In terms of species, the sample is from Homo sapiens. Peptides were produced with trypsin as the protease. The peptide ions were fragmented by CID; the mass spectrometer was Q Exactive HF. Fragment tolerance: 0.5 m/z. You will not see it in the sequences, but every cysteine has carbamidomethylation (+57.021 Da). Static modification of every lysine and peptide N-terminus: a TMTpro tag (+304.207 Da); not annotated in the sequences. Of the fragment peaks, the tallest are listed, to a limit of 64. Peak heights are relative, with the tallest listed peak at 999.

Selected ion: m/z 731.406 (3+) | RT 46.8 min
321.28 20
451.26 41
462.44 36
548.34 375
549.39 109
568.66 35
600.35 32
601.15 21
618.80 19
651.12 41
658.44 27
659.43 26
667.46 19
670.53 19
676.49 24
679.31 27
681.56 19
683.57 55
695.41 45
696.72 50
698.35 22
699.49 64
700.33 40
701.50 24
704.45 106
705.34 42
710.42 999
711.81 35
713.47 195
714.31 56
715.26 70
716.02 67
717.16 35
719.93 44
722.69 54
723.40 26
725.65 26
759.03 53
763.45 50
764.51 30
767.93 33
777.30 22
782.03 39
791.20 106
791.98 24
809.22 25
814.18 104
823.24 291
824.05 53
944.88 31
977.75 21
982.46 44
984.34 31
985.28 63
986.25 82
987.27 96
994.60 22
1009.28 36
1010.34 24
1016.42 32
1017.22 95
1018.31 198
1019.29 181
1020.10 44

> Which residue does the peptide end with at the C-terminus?
Lysine (K)

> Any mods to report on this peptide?
The answer is yes: oxidation on M4.

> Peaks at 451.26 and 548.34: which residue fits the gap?
The observed gap, 97.08, agrees with the residue mass of proline (P), 97.05.

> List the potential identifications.
  KGEM[Oxidation]ETESQPK - 0.99

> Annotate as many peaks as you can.
451.26 y1+; 548.34 y2+; 549.39 y2+ isotope; 600.35 b5++; 676.49 y3+; 763.45 y4+; 764.51 y4+ isotope; 814.18 b9-H2O++; 823.24 b9++

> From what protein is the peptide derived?
PABIR family member 2 (PABIR2, Q7Z309), residues 167 to 177.